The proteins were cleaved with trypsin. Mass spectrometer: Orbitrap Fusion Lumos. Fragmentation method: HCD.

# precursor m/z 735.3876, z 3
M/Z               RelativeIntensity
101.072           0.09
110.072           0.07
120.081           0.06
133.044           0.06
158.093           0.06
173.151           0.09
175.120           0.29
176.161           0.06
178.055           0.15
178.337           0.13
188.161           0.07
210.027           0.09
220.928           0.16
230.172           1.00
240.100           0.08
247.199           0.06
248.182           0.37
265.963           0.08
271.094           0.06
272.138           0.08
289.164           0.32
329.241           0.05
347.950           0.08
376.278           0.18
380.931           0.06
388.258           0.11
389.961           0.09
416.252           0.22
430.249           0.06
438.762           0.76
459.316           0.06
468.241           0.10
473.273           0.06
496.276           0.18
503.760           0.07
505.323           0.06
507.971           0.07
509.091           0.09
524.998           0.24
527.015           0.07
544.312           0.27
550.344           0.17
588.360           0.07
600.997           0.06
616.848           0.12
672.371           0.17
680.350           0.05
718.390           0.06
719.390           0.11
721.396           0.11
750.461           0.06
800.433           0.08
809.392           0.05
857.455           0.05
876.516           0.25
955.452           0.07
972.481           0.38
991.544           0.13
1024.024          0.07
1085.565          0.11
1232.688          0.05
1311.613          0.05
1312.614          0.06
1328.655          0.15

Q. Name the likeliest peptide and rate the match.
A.
- [+229.1629]-WQQQGDLQDTK[+229.1629]ENR (near certain)

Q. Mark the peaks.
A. 230.172 tag ion, 438.762 y5(2+), 972.481 b6, 289.164 y2, 175.120 y1, 544.312 b2, 876.516 y5, 416.252 b1, 496.276 y6(2+), 672.371 b3, 1328.655 b9, 991.544 y6, 616.848 y8(2+), 1085.565 b7, 388.258 a1, 101.072 imm(Q), 272.138 y2-17, 800.433 b4, 955.452 b6-17, 588.360 int. TK[+229.1629]E, 158.093 y1-17, 459.316 int. TK[+229.1629], 430.249 y5-17(2+), 857.455 b5, 1232.688 y8

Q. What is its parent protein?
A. Secretogranin-1 (CHGB, P05060, Homo sapiens), residues 483 to 496.